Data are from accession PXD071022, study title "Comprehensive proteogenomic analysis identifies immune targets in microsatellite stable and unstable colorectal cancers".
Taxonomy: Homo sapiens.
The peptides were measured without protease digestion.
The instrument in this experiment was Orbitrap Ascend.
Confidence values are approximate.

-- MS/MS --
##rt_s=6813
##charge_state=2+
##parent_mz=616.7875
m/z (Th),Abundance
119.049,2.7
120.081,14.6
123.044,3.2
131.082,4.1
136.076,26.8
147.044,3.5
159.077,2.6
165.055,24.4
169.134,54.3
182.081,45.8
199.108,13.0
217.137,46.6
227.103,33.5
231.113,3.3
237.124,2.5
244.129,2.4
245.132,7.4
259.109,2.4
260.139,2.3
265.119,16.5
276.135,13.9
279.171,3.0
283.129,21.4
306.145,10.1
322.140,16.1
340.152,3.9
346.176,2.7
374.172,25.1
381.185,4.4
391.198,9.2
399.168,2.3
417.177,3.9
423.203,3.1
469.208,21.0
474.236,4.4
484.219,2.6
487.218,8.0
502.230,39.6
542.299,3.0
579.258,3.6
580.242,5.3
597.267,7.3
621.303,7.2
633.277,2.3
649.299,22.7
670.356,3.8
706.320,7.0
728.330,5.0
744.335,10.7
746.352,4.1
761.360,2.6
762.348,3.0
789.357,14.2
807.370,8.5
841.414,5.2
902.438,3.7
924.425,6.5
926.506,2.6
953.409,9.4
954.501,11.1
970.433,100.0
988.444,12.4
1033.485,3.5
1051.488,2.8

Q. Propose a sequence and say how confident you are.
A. LMPEFQFGTY [99%]

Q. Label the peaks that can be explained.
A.
- y(8)-H2O, 970.43
- a(2), 217.14
- y(1), 182.08
- internal-PEFQ, 502.23
- internal-PE, 227.10
- imm(Y), 136.08
- internal-PEF, 374.17
- internal-PEFQF, 649.30
- y(2), 283.13
- y(4)-H2O, 469.21
- y(2)-H2O, 265.12
- y(3)-H2O, 322.14
- imm(F), 120.08
- internal-FQ, 276.14
- internal-PE-CO, 199.11
- y(8), 988.44
- y(6)-H2O, 744.34
- internal-FGT, 306.15
- y(4), 487.22
- b(2), 245.13
- y(5)-H2O, 597.27
- internal-PEFQFG, 706.32
- internal-GT-CO, 131.08
- b(6), 746.35
- y(3), 340.15
- b(9)-H2O, 1033.49
- internal-FQF, 423.20
- y(6), 762.35
- b(9), 1051.49
- internal-GT, 159.08

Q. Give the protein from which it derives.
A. Lipid scramblase CLPTM1L (CLPTM1L, Q96KA5), residues 377 to 386.

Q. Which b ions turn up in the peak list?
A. b2, b6 and b9.